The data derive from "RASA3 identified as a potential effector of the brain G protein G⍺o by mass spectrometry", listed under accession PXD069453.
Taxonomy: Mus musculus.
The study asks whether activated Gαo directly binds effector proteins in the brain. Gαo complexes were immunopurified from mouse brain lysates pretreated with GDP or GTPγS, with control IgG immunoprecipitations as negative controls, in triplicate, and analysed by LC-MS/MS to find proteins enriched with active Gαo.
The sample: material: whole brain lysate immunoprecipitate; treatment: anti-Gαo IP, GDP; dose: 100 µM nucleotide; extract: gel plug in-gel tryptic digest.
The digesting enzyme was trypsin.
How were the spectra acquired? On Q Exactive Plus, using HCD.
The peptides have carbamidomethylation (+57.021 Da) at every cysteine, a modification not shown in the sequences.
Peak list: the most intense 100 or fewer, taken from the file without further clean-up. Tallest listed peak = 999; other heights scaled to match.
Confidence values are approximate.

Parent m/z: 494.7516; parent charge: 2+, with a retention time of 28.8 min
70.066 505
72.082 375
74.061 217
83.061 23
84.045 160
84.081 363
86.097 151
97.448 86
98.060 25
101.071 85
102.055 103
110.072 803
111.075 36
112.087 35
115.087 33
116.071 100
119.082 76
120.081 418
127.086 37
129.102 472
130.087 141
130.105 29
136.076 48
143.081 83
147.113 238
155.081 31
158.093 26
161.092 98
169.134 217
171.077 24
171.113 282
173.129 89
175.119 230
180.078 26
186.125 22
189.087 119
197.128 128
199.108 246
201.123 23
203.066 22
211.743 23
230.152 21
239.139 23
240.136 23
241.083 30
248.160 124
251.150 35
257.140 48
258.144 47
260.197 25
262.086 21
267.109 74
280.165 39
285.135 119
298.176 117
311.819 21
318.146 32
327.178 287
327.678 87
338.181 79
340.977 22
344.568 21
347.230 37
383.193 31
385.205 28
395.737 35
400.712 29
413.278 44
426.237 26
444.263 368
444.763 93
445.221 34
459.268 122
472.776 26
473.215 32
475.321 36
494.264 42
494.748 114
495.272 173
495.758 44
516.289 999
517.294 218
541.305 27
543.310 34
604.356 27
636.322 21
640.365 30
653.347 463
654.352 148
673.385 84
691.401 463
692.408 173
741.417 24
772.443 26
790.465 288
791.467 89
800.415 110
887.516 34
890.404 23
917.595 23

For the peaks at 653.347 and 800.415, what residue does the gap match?
The gap amounts to 147.068; the matching residue is phenylalanine (F) at residue mass 147.068.

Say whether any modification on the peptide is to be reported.
No, none to report.

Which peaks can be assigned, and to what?
* 175.119 = y1 +R
* 459.268 = y4 +GQV
* 516.289 = y5 +G
* 653.347 = y6 +H
* 327.178 = y6^2
* 800.415 = y7 +F
* 400.712 = y7^2
* 189.087 = b2 +ST
* 473.215 = b4 +FH
* 158.093 = y1-NH3
* 636.322 = y6-NH3
* 171.077 = b2-H2O
* 318.146 = b3-H2O
* 161.092 = a2
* 445.221 = a4
* 72.082 = imm. V
* 74.061 = imm. T
* 84.045 = imm. Q-NH3
* 101.071 = imm. Q
* 110.072 = imm. H
* 112.087 = imm. R-NH3
* 120.081 = imm. F
* 111.075 = imm. H M+1
* 327.678 = y6^2 M+1
* 517.294 = y5 M+1
* 654.352 = y6 M+1

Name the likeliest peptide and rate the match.
* STFHGGQVR (confidence 99%)

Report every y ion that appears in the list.
y1, y4, y5, y6 and y7.

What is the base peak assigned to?
The peak at m/z 516.289 is y5: the last 5 residues (GGQVR), charge 1+.

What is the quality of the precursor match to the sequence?
Calculated m/z: 494.7516; error: 0.0 ppm.

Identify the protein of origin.
MAP/microtubule affinity-regulating kinase 4 (Mark4, Q8CIP4), residues 567 to 575.